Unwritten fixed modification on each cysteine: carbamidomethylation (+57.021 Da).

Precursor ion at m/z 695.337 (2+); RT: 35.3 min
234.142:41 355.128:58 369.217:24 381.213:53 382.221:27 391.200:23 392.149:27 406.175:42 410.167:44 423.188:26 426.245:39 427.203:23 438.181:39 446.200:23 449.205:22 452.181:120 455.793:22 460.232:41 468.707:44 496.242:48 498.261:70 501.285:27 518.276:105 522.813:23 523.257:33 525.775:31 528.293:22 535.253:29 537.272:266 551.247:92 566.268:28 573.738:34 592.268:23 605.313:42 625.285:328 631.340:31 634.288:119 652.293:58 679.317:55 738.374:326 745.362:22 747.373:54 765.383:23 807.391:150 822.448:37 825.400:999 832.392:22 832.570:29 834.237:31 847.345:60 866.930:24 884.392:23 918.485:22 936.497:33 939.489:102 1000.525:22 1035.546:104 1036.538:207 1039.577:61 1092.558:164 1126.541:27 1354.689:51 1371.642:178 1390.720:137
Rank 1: (pyro)-QGEGPLSLEDFSK
Conf.: 0.99
Modifications: cyclisation to pyroglutamate on the N-terminus
Molecular formula: C61H92N14O23
Monoisotopic mass: 1388.6460 Da
Matched intensity: 54%
Backbone bonds with an ion: 9 of 12
Protein: Fatty acid amide hydrolase (AM587_10014015, W2KXN0)
Organism: Phytophthora nicotianae
Observed mass: 1388.659 Da
Explained peaks: 234.142 (y2) | 381.213 (y3) | 496.242 (y4) | 625.285 (y5) | 738.374 (y6) | 825.400 (y7) | 1035.546 (y9) | 518.276 (y9(2+)) | 1092.558 (y10) | 355.128 (b4) | 452.181 (b5) | 652.293 (b7) | 765.383 (b8) | 807.391 (y7-H2O) | 634.288 (b7-H2O) | 747.373 (b8-H2O) | 392.149 (EDF internal)

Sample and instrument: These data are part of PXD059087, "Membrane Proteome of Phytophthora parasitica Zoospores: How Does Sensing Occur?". Organism of origin: Phytophthora nicotianae. Experimental condition: material: zoospore flagella membrane fraction; time: zoospore stage; medium: V8 liquid medium, then 2% water agar for 7 days, zoospores released in water; extract: membrane-enriched (Mem-PER), SDS-PAGE gel band in-gel tryptic digest. The sample was digested using trypsin. Analysis was carried out on timsTOF Pro.